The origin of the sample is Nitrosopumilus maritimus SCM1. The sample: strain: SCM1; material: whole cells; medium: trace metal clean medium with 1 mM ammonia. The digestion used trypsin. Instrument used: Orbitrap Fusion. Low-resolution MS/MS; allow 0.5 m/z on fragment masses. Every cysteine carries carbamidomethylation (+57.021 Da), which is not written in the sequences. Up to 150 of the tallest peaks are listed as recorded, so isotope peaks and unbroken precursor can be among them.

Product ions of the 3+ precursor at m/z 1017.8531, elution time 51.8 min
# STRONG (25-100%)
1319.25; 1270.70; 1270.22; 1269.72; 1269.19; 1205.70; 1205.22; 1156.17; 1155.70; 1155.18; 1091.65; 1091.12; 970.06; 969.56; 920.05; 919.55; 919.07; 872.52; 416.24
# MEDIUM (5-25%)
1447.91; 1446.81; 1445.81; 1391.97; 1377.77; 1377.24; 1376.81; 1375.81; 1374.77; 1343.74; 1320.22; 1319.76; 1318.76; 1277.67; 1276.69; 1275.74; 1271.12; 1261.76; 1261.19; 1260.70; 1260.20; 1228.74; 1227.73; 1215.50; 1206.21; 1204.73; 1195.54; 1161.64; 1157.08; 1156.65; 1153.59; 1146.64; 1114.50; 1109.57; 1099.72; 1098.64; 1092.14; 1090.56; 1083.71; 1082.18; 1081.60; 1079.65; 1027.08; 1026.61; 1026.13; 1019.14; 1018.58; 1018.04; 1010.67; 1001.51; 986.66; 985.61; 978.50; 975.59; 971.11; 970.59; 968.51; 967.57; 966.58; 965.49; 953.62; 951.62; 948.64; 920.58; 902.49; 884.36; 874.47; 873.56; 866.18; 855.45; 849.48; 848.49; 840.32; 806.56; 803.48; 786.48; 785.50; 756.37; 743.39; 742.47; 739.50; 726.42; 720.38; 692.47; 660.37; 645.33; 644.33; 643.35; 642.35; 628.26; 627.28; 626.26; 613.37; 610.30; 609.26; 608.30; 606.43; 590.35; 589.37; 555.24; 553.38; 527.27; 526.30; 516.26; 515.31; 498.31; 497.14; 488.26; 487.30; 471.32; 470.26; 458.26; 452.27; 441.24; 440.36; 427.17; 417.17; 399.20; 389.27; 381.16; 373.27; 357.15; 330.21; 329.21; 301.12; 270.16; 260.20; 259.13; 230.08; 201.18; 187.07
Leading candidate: ADNDVEVEELTPQRIDEILSPVAEEIK
Conf.: secure
Mods: none
Chemical formula: C131H215N33O50
Monoisotopic mass: 3050.5296 Da
Error: +2.6 ppm
Cleavages seen: 17 of 26
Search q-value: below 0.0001
Source protein: DNA primase DnaG (dnaG, A9A2F9)
Protein's organism: Nitrosopumilus maritimus
Residues whose order the peaks leave open: A1-D2, P12-Q13, R14-D16, L19-S20, P21-V22, A23-E24, I26-K27
Fragment assignments: 919.07 = y_16(2+), 416.24 = b_4, 1155.18 = y_20(2+), 1269.19 = y_22(2+), 872.52 = y_8 or b_8, 969.56 = y_17(2+), 785.50 = y_7, 1204.73 = y_21(2+), 1090.56 = b_19(2+) or y_19(2+), 985.61 = y_9, 1026.13 = y_18(2+), 487.30 = a_5, 644.33 = b_6, 515.31 = b_5, 743.39 = b_7, 417.17 = b_4 iso1, 786.48 = y_7 iso1, 726.42 = b_7-NH3, 1098.64 = y_10, 498.31 = b_5-NH3, 399.20 = b_4-NH3, 986.66 = y_9 iso1, 1318.76 = y_23(2+), 187.07 = b_2, 1001.51 = b_9, 627.28 = b_6-NH3, 589.37 = y_5, 613.37 = y_16(3+), 260.20 = y_2, 1227.73 = y_11, 1099.72 = y_10 iso1, 1228.74 = y_11 iso1, 516.26 = b_5 iso1, 389.27 = y_3, 301.12 = b_3, 1215.50 = b_11, 1114.50 = b_10, 806.56 = y_14(2+), 626.26 = b_6-H2O